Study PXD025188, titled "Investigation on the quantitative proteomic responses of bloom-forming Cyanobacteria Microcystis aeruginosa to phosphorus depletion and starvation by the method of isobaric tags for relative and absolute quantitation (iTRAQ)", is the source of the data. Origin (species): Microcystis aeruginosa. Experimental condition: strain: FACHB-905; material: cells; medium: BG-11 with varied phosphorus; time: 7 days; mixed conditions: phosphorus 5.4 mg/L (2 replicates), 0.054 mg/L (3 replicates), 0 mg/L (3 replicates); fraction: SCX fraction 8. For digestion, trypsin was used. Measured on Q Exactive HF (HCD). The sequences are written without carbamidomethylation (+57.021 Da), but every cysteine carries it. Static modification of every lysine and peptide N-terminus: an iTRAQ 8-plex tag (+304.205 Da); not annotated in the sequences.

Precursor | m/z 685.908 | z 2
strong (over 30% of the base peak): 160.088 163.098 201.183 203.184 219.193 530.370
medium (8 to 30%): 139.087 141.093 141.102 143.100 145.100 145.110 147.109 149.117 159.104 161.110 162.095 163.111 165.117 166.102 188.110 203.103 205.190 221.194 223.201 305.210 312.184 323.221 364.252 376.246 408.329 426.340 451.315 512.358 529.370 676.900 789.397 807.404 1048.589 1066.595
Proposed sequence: SATENLK (high)
Formula: C45[13C]14H103N15[15N]2O19
Explained intensity: 8%
Bonds covered: 2 of 6
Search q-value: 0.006
Source protein: D-fructose 1,6-bisphosphatase class 2/sedoheptulose 1,7-bisphosphatase (MAE_30020, B0JKN5)
Location: 150-156
What each peak is:
451.315 → y1
807.404 → b5
789.397 → b5-H2O
364.252 → a1
676.900 → p-H2O^2